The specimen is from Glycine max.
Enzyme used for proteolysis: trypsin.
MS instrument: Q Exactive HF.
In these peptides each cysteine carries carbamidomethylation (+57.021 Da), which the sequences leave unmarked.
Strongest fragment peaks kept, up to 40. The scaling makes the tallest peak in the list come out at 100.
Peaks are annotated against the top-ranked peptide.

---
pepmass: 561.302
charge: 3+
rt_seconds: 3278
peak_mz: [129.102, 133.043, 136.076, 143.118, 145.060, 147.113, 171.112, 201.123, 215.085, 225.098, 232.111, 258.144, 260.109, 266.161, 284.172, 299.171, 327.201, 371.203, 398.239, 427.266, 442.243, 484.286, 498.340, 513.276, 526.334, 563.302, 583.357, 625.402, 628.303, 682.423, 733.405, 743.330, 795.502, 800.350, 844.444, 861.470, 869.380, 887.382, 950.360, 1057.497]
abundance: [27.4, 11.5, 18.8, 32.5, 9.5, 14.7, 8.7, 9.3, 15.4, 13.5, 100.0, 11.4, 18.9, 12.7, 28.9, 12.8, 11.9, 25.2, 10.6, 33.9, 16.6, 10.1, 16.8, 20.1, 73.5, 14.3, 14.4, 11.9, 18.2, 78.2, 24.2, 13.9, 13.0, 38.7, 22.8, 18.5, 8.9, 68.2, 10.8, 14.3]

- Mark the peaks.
  - 147.113: y1 +K
- 284.172: y2 +H
- 371.203: y3 +S
- 442.243: y4 +A
- 513.276: y5 +A
- 628.303: y6 +D
- 743.330: y7 +D
- 800.350: y8 +G
- 887.382: y9 +S
- 1057.497: y11 +GI
- 427.266: b5
- 526.334: b6 +V
- 625.402: b7 +V
- 682.423: b8 +G
- 795.502: b9 +I
- 129.102: y1-H2O
- 266.161: y2-H2O
- 869.380: y9-H2O
- 498.340: a6
- 143.118: int. AV-CO
- 145.060: int. SG
- 171.112: int. AV
- 201.123: int. IS
- 225.098: int. SH
- 258.144: int. GIS
- 299.171: int. AGAV
- 327.201: int. GAVV

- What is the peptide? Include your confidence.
  KAGAVVVGISGDDAASHK
Posterior probability: 0.99

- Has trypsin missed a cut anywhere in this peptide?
  Total missed: 1 (after K1).